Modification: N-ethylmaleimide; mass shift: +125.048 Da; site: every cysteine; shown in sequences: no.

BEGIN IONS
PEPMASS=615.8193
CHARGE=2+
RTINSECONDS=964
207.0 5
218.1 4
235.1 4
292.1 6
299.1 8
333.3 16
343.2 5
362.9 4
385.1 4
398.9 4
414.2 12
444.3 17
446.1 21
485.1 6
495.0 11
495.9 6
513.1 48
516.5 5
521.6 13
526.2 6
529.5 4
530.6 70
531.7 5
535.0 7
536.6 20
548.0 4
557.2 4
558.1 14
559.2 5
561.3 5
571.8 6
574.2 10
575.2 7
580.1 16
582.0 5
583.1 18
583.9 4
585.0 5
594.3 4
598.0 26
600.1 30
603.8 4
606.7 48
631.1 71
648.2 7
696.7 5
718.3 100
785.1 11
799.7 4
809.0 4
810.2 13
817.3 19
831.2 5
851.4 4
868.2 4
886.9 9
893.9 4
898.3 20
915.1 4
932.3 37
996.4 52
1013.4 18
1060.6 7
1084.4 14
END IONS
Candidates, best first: {"AVQDVSGQIDAK": "very strong"}
Modifications: none | Chemical formula: C51H87N15O20 | Precursor mass error: -0.9 ppm | Explained intensity: 71% | Bonds covered: 11 of 11 | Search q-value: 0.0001
Ion assignments:
  218.1 y2
  333.3 y3
  446.1 y4
  574.2 y5
  631.1 y6
  718.3 y7
  817.3 y8
  932.3 y9
  1060.6 y10
  530.6 y10++
  580.1 y11++
  299.1 b3
  414.2 b4
  513.1 b5
  600.1 b6
  785.1 b8
  898.3 b9
  1013.4 b10
  1084.4 b11
  557.2 y5-NH3
  495.0 b5-H2O
  583.1 b6-NH3
  996.4 b10-NH3
  485.1 a5
  606.7 precursor-H2O++

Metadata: Protease: trypsin. MS/MS on Orbitrap Fusion Lumos, fragmentation by CID. Fragment masses are of low resolution, good to about 0.5 m/z.